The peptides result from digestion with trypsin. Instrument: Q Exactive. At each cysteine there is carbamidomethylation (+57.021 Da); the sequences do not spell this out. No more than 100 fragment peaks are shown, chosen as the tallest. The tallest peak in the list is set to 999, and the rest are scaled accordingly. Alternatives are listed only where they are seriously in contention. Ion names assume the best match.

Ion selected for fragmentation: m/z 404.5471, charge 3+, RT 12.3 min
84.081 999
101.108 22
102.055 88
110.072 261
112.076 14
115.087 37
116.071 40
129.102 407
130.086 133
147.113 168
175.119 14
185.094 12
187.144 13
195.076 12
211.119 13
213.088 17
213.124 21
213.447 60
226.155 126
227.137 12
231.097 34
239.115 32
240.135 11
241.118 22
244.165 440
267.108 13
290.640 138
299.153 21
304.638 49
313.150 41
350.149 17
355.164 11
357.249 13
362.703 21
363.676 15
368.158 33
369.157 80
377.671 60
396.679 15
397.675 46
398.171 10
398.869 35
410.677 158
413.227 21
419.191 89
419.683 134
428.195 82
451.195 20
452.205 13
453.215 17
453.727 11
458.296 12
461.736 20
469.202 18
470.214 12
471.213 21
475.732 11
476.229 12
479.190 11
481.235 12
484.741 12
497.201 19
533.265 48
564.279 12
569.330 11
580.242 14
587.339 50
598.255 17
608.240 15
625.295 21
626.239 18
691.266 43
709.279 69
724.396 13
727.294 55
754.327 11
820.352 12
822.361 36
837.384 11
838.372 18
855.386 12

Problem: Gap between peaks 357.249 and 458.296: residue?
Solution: Spacing 101.047 -> threonine (T), residue mass 101.048.

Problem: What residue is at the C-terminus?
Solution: Lysine, K.

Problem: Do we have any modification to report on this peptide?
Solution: Modifications to report: none.

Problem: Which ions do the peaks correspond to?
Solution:
147.113  y1 +K
244.165  y2 +P
357.249  y3 +L
458.296  y4 +T
587.339  y5 +E
724.396  y6 +H
362.703  y6^2+
413.227  y7^2+ +T
625.295  b5
313.150  b5^2+
377.671  b6^2+ +E
855.386  b7 +T
428.195  b7^2+
484.741  b8^2+ +L
533.265  b9^2+ +P
129.102  y1-H2O
130.086  y1-NH3
226.155  y2-H2O
227.137  y2-NH3
569.330  y5-H2O
240.135  b2-H2O
241.118  b2-NH3
185.094  b3-H2O^2+
471.213  b4-NH3
304.638  b5-NH3^2+
369.157  b6-NH3^2+
419.191  b7-H2O^2+
419.683  b7-NH3^2+
475.732  b8-H2O^2+
476.229  b8-NH3^2+
101.108  a1
398.869  p-NH3^3+
211.119  internal TH-CO
213.088  internal ET-H2O
231.097  internal ET
239.115  internal TH
267.108  internal HE
368.158  internal ETH
469.202  internal THET
497.201  internal EETH
84.081  imm K-NH3
102.055  imm E
110.072  imm H

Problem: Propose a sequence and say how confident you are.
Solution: KEETHETLPK
Confidence: confident, 99%
Next best: n/a

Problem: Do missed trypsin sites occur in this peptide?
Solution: missed=1; after K1.

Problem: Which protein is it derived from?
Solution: Ras GTPase-activating-like protein IQGAP1 (DPMN_106592, A0A9D4K591), residues 60 to 69.